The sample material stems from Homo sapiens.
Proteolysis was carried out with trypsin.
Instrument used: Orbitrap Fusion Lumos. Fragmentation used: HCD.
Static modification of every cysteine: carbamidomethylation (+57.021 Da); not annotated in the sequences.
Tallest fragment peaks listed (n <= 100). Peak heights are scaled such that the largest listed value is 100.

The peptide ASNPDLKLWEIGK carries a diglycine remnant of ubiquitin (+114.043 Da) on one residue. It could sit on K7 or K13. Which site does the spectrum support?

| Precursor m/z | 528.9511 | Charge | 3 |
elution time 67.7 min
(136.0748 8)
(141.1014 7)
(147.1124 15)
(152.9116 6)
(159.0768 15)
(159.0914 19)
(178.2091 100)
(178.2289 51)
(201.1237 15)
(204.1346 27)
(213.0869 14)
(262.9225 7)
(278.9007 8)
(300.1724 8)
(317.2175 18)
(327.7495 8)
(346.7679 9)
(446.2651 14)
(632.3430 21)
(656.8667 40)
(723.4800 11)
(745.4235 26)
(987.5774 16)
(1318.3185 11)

site: K7 | peptide: ASNPDLK(+114.04)LWEIGK. With the modification on K7 there is a fit to y2 at 204.1346, y5 at 632.3430 and y6 at 745.4235; with it on K13 there is not.

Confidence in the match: very high
Peak labels: 147.11 [y1] | 204.13 [y2] | 317.22 [y3] | 446.27 [y4] | 632.34 [y5] | 745.42 [y6] | 987.58 [y7] | 656.87 [y10++] | 159.08 [b2] | 213.09 [internal PD] | 300.17 [internal LW] | 159.09 [imm W]